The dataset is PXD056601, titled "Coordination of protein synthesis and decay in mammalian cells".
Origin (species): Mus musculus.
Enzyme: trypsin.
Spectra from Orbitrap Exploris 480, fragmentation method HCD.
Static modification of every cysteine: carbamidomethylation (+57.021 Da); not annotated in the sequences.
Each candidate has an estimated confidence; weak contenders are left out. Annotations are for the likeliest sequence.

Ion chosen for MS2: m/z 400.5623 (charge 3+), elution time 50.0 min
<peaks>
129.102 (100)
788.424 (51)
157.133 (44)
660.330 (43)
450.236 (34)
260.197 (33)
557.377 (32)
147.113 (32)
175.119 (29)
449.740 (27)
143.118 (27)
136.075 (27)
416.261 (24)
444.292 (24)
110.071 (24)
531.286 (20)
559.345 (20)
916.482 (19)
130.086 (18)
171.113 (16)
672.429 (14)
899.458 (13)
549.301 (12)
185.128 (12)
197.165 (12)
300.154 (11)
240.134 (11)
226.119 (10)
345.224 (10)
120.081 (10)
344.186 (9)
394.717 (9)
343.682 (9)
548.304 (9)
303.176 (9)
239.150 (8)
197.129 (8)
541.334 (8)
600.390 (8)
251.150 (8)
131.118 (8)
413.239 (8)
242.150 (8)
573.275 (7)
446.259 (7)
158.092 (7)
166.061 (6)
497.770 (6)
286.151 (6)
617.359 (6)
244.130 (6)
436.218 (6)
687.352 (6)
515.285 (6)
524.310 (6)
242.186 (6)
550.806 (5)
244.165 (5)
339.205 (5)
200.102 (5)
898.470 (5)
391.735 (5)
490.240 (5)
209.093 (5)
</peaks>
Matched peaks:
175.119 → y1
303.176 → y2
416.261 → y3
531.286 → y4
660.330 → y5
788.424 → y6
394.717 → y6++
916.482 → y7
515.285 → y8++
550.806 → y9++
171.113 → b2
158.092 → y1-NH3
286.151 → y2-NH3
898.470 → y7-H2O
899.458 → y7-NH3
449.740 → y7-H2O++
450.236 → y7-NH3++
143.118 → a2
Interpretation: VAIQKEDLQR
P(correct): 99%
Error: -1.6 ppm | Explained intensity: 35% | From protein: Ras GTPase-activating protein 3 (Rasa3, Q60790) | Residues: 95-104 | Taxon: Mus musculus | Observed mass: 1198.665 Da | Stretches of unproven order: none